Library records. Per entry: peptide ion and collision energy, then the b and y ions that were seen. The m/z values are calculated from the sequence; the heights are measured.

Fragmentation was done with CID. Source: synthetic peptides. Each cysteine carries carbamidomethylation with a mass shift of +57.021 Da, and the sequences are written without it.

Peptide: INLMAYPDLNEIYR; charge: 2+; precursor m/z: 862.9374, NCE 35
pic 338.182 / 1 [y_2]
pic 341.218 / 4 [b_3]
pic 451.266 / 2 [y_3]
pic 472.259 / 2 [b_4]
pic 510.261 / 1 [y_8^2+]
pic 543.296 / 6 [b_5]
pic 580.309 / 1 [y_4]
pic 591.793 / 1 [y_9^2+]
pic 627.312 / 1 [y_10^2+]
pic 692.832 / 1 [y_11^2+]
pic 694.352 / 3 [y_5]
pic 706.359 / 25 [b_6]
pic 749.374 / 4 [y_12^2+]
pic 803.412 / 1 [b_7]
pic 806.395 / 1 [y_13^2+]
pic 807.436 / 6 [y_6]
pic 918.439 / 1 [b_8]
pic 922.463 / 2 [y_7]
pic 1019.516 / 100 [y_8]
pic 1031.523 / 2 [b_9]
pic 1145.566 / 1 [b_10]
pic 1182.579 / 37 [y_9]
pic 1253.616 / 21 [y_10]
pic 1274.609 / 1 [b_11]
pic 1384.657 / 6 [y_11]
pic 1387.693 / 2 [b_12]
pic 1497.741 / 1 [y_12]
pic 1550.756 / 1 [b_13]

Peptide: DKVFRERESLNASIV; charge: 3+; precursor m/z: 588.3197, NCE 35
pic 172.102 / 1 [b_3^2+]
pic 231.170 / 2 [y_2]
pic 244.129 / 2 [b_2]
pic 318.202 / 1 [y_3]
pic 343.198 / 1 [b_3]
pic 388.208 / 1 [b_6^2+]
pic 389.239 / 1 [y_4]
pic 466.259 / 1 [b_7^2+]
pic 490.266 / 1 [b_4]
pic 494.775 / 2 [y_9^2+]
pic 503.282 / 2 [y_5]
pic 559.296 / 8 [y_10^2+]
pic 574.296 / 4 [b_9^2+]
pic 616.366 / 1 [y_6]
pic 630.838 / 2 [b_10^2+]
pic 637.347 / 1 [y_11^2+]
pic 646.367 / 1 [b_5]
pic 687.860 / 2 [b_11^2+]
pic 703.398 / 1 [y_7]
pic 723.378 / 6 [b_12^2+]
pic 760.415 / 4 [y_13^2+]
pic 766.894 / 43 [b_13^2+]
pic 775.410 / 2 [b_6]
pic 823.436 / 100 [b_14^2+]
pic 824.462 / 14 [y_14^2+]
pic 832.441 / 3 [y_8]
pic 931.511 / 1 [b_7]
pic 988.542 / 1 [y_9]
pic 1060.553 / 1 [b_8]

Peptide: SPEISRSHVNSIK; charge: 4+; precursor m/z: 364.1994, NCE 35
pic 147.113 / 3 [y_1]
pic 174.118 / 1 [y_3^2+]
pic 185.092 / 6 [b_2]
pic 231.140 / 1 [y_4^2+]
pic 233.138 / 1 [y_6^3+]
pic 260.197 / 1 [y_2]
pic 262.149 / 1 [y_7^3+]
pic 280.674 / 5 [y_5^2+]
pic 298.819 / 2 [b_8^3+]
pic 314.135 / 1 [b_3]
pic 314.182 / 1 [y_8^3+]
pic 331.842 / 4 [b_9^3+]
pic 347.229 / 5 [y_3]
pic 349.203 / 4 [y_6^2+]
pic 369.856 / 2 [b_10^3+]
pic 379.196 / 1 [b_7^2+]
pic 380.888 / 11 [y_10^3+]
pic 392.719 / 2 [y_7^2+]
pic 398.867 / 2 [b_11^3+]
pic 423.902 / 39 [y_11^3+]
pic 427.219 / 4 [b_4]
pic 436.562 / 3 [b_12^3+]
pic 447.725 / 7 [b_8^2+]
pic 456.253 / 100 [y_12^3+]
pic 461.272 / 9 [y_4]
pic 497.259 / 1 [b_9^2+]
pic 514.251 / 6 [b_5]
pic 514.286 / 6 [y_9^2+]
pic 554.281 / 4 [b_10^2+]
pic 560.340 / 2 [y_5]
pic 570.828 / 8 [y_10^2+]
pic 597.797 / 5 [b_11^2+]
pic 635.349 / 3 [y_11^2+]
pic 654.339 / 1 [b_12^2+]
pic 670.352 / 1 [b_6]
pic 697.399 / 1 [y_6]
pic 757.384 / 1 [b_7]
pic 784.431 / 1 [y_7]

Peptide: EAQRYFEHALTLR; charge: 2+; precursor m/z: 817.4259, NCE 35
pic 288.203 / 4 [y_2]
pic 329.146 / 2 [b_3]
pic 389.251 / 6 [y_3]
pic 398.193 / 1 [b_6^2+]
pic 420.240 / 1 [y_7^2+]
pic 462.714 / 1 [b_7^2+]
pic 485.247 / 12 [b_4]
pic 502.335 / 7 [y_4]
pic 531.244 / 15 [b_8^2+]
pic 566.762 / 28 [b_9^2+]
pic 573.372 / 11 [y_5]
pic 575.306 / 4 [y_9^2+]
pic 623.304 / 10 [b_10^2+]
pic 648.310 / 4 [b_5]
pic 653.357 / 8 [y_10^2+]
pic 673.828 / 5 [b_11^2+]
pic 710.431 / 69 [y_6]
pic 717.386 / 4 [y_11^2+]
pic 730.370 / 7 [b_12^2+]
pic 752.905 / 100 [y_12^2+]
pic 795.378 / 46 [b_6]
pic 839.473 / 10 [y_7]
pic 924.421 / 49 [b_7]
pic 986.542 / 17 [y_8]
pic 1061.480 / 7 [b_8]
pic 1132.517 / 9 [b_9]
pic 1149.605 / 29 [y_9]
pic 1245.601 / 8 [b_10]
pic 1305.706 / 1 [y_10]
pic 1346.649 / 1 [b_11]
pic 1433.765 / 3 [y_11]
pic 1459.733 / 14 [b_12]

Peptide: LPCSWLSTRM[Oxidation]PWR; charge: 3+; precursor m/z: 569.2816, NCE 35
pic 175.119 / 1 [y_1]
pic 181.103 / 1 [y_2^2+]
pic 211.144 / 3 [b_2]
pic 303.147 / 1 [y_4^2+]
pic 361.198 / 1 [y_2]
pic 371.175 / 2 [b_3]
pic 381.197 / 1 [y_5^2+]
pic 458.207 / 1 [b_4]
pic 458.251 / 1 [y_3]
pic 475.237 / 2 [y_7^2+]
pic 531.779 / 100 [y_8^2+]
pic 551.279 / 27 [b_9^2+]
pic 605.286 / 1 [y_4]
pic 624.797 / 6 [b_10^2+]
pic 624.819 / 6 [y_9^2+]
pic 644.286 / 1 [b_5]
pic 668.335 / 15 [y_10^2+]
pic 673.323 / 1 [b_11^2+]
pic 748.350 / 35 [y_11^2+]
pic 757.370 / 1 [b_6]
pic 761.388 / 1 [y_5]
pic 766.363 / 3 [b_12^2+]
pic 796.877 / 19 [y_12^2+]
pic 844.402 / 1 [b_7]
pic 862.435 / 1 [y_6]
pic 945.450 / 1 [b_8]
pic 949.467 / 1 [y_7]
pic 1062.551 / 1 [y_8]
pic 1248.586 / 1 [b_10]
pic 1248.631 / 1 [y_9]

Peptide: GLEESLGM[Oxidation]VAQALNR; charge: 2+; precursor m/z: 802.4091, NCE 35
pic 289.162 / 26 [y_2]
pic 300.155 / 2 [b_3]
pic 386.227 / 1 [y_7^2+]
pic 402.246 / 25 [y_3]
pic 429.198 / 4 [b_4]
pic 473.283 / 72 [y_4]
pic 488.256 / 1 [y_9^2+]
pic 516.230 / 5 [b_5]
pic 544.798 / 1 [y_10^2+]
pic 588.314 / 2 [y_11^2+]
pic 601.342 / 67 [y_5]
pic 629.314 / 16 [b_6]
pic 652.835 / 6 [y_12^2+]
pic 672.379 / 71 [y_6]
pic 686.336 / 7 [b_7]
pic 717.356 / 5 [y_13^2+]
pic 771.447 / 34 [y_7]
pic 773.898 / 1 [y_14^2+]
pic 833.371 / 9 [b_8]
pic 918.483 / 18 [y_8]
pic 932.439 / 33 [b_9]
pic 975.504 / 100 [y_9]
pic 1003.477 / 37 [b_10]
pic 1088.588 / 20 [y_10]
pic 1131.535 / 43 [b_11]
pic 1175.620 / 19 [y_11]
pic 1202.572 / 23 [b_12]
pic 1304.663 / 3 [y_12]
pic 1315.656 / 35 [b_13]
pic 1429.699 / 8 [b_14]
pic 1433.705 / 1 [y_13]
pic 1546.789 / 1 [y_14]

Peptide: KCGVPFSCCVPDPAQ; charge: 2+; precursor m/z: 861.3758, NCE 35
pic 289.133 / 2 [b_2]
pic 315.166 / 19 [y_3]
pic 346.154 / 1 [b_3]
pic 430.193 / 2 [y_4]
pic 445.223 / 25 [b_4]
pic 527.246 / 48 [y_5]
pic 542.276 / 3 [b_5]
pic 598.256 / 3 [b_10^2+]
pic 626.314 / 5 [y_6]
pic 689.344 / 15 [b_6]
pic 704.296 / 4 [b_12^2+]
pic 752.823 / 6 [b_13^2+]
pic 776.376 / 19 [b_7]
pic 786.345 / 9 [y_7]
pic 788.341 / 100 [b_14^2+]
pic 936.407 / 5 [b_8]
pic 946.376 / 9 [y_8]
pic 1033.408 / 6 [y_9]
pic 1096.437 / 5 [b_9]
pic 1180.476 / 2 [y_10]
pic 1195.506 / 72 [b_10]
pic 1277.529 / 56 [y_11]
pic 1292.558 / 2 [b_11]
pic 1376.597 / 3 [y_12]
pic 1407.585 / 33 [b_12]
pic 1433.619 / 2 [y_13]
pic 1504.638 / 1 [b_13]
pic 1575.675 / 11 [b_14]
pic 1593.649 / 2 [y_14]